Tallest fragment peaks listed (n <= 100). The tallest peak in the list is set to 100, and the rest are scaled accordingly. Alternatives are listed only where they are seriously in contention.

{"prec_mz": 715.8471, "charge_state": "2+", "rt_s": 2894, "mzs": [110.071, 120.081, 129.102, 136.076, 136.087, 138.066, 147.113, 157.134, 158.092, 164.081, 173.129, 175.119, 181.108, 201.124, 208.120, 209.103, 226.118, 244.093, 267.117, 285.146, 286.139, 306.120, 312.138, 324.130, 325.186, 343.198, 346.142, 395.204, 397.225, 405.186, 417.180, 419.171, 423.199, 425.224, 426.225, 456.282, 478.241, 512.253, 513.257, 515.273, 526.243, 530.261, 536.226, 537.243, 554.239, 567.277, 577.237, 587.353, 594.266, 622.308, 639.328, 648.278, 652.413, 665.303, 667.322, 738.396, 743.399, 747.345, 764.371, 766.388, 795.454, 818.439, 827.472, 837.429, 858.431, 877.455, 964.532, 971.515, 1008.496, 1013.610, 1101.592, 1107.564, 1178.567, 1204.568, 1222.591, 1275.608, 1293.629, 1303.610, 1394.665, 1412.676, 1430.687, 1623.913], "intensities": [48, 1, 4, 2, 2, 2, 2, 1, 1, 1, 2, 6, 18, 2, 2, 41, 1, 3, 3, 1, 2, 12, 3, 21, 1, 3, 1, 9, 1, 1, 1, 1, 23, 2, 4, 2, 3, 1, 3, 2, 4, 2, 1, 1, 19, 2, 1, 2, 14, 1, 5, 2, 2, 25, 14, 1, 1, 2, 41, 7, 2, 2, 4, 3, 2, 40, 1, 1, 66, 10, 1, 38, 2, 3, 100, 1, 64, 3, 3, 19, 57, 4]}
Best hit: HADVMIVAGTC[+57.0215]TR [very strong, 99%]
PTMs: carbamidomethylation on C11 | Calculated mass: 1429.6806 Da | Error: -0.7 ppm | Intensity explained: 85% | Bonds covered: 10 of 12 | Precursor neutral mass: 1429.680 Da | Order not shown by the fragments: T10-T12
Fragment matches:
175.119 y_1
537.243 y_4
594.266 y_5
665.303 y_6
764.371 y_7
877.455 y_8
1008.496 y_9
1107.564 y_10
1222.591 y_11
1293.629 y_12
209.103 b_2
324.130 b_3
423.199 b_4
554.239 b_5
667.322 b_6
766.388 b_7
837.429 b_8
158.092 y_1-NH3
419.171 y_3-NH3
577.237 y_5-NH3
648.278 y_6-NH3
747.345 y_7-NH3
1275.608 y_12-H2O
306.120 b_3-H2O
405.186 b_4-H2O
536.226 b_5-H2O
181.108 a_2
395.204 a_4
526.243 a_5
639.328 a_6
738.396 a_7
1430.687 precursor
286.139 internal ADV
346.142 internal DVM
417.180 internal ADVM
110.071 immonium H

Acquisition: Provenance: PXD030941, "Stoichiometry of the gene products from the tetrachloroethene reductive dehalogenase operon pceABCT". The protein sample was treated with trypsin for digestion. Analysis was carried out on Orbitrap Exploris 480.